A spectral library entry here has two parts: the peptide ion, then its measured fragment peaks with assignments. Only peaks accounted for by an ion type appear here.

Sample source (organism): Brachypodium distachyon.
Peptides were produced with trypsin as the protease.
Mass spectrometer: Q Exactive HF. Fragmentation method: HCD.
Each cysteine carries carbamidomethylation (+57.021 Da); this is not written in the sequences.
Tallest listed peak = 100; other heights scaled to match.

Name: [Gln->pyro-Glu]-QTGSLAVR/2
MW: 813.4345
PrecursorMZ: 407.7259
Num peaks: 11
158.092 18 y1-17
175.119 100 y1
185.092 14 a2
195.077 17 b2-18
213.087 18 b2
274.186 35 y2
339.129 23 b4-18
345.224 88 y3
458.311 38 y4
545.339 17 y5
602.358 17 y6
Match probability: 0.99